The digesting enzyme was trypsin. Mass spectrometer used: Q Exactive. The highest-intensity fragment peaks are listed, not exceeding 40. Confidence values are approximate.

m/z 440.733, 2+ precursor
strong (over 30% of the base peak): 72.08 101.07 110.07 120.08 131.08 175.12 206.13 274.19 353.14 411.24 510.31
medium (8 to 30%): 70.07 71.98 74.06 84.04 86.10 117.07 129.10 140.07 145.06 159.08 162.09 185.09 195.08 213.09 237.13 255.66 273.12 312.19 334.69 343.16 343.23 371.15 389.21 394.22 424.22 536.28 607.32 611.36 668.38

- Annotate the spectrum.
  175.12 [y1] | 274.19 [y2] | 411.24 [y3] | 510.31 [y4] | 255.66 [y4++] | 611.36 [y5] | 668.38 [y6] | 334.69 [y6++] | 213.09 [b2] | 371.15 [b4] | 394.22 [y3-NH3] | 195.08 [b2-H2O] | 353.14 [b4-H2O] | 84.04 [a1] | 185.09 [a2] | 343.16 [a4] | 131.08 [TG-CO internal] | 159.08 [TG internal] | 237.13 [VH internal] | 72.08 [immonium V] | 74.06 [immonium T] | 101.07 [immonium Q] | 110.07 [immonium H]

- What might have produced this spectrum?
  [-17.0265]-QTGTVHVR
Estimated probability: 99%
Looks chimeric with: SGQAFVDR, charge 2, m/z 440.22; its peaks: 145.06 [b2] | 273.12 [b3] | 389.21 [y3] | 536.28 [y4] | 607.32 [y5]